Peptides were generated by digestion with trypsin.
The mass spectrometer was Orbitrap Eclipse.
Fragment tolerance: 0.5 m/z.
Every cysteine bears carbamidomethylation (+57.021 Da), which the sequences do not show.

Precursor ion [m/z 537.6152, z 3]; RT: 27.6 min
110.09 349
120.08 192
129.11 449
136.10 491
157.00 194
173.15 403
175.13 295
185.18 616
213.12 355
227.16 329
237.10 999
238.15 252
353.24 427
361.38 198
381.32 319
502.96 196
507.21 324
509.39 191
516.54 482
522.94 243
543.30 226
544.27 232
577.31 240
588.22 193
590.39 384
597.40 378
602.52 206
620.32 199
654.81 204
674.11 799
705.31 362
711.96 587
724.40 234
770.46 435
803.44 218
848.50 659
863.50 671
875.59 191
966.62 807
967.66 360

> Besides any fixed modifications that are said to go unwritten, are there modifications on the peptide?
No modifications to list.

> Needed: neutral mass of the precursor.
1609.824 Da, the result of (m/z minus 1.00728) times 3.

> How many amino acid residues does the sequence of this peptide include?
Residue count: 15.

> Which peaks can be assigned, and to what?
175.13 (y(1) +R), 361.38 (y(3) +GE), 770.46 (y(7)), 966.62 (y(9) +PV), 588.22 (y(11)^2 +AH), 674.11 (y(13)^2 +AT), 590.39 (b(11)^2), 654.81 (b(13)^2 +AG), 157.00 (y(1)-H2O), 724.40 (b(7)-H2O), 237.10 (a(2)), 543.30 (y(5)-NH3 or y(10)-H2O^2), 110.09 (H immonium), 136.10 (Y immonium), 967.66 (y(9) M+1)

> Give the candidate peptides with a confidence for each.
TYATAHPVPLQAGER [near certain]

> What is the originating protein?
MIZ/SP-RING zinc finger domain-containing protein (TGME49_244910, S8GPW1), residues 301 to 315.

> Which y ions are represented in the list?
y1, y3, y7, y9, y11 and y13.

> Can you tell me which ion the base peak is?
m/z 237.10 is assigned as a(2), that is, the first 2 residues (TY), charge 1+, minus CO.

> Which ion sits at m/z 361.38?
The ion at m/z 361.38 is y(3), corresponding to the last 3 residues (GER), charge 1+.